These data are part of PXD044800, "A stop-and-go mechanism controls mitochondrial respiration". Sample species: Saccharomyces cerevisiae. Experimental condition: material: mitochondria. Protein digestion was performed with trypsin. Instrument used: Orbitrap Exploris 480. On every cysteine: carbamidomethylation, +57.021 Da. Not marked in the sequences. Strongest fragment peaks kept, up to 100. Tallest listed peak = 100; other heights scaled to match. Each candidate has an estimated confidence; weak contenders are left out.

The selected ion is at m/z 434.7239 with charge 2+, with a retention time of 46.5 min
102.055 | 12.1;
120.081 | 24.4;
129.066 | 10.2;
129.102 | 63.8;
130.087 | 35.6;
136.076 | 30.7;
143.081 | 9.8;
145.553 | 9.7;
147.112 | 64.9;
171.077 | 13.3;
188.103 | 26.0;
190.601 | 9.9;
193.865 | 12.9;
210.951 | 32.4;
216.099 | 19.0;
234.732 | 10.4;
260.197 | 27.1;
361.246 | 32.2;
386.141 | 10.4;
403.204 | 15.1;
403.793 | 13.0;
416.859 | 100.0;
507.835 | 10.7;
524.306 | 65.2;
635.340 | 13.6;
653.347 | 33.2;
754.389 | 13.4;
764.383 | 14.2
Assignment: NTEYTLK 99%
Modified residues: none; Theoretical neutral mass: 867.4338 Da; Share of listed intensity explained: 60%; Backbone bonds with an ion: 6 of 6; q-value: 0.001; Protein's organism: Saccharomyces cerevisiae; Observed mass: 867.433 Da; Order not fixed by the main ion series: none
Peak identities:
- 102.06: E immonium
- 129.10: y1-H2O
- 130.09: y1-NH3
- 136.08: Y immonium
- 147.11: y1
- 188.10: a2
- 216.10: b2
- 260.20: y2
- 361.25: y3
- 524.31: y4
- 635.34: y5-H2O
- 653.35: y5
- 754.39: y6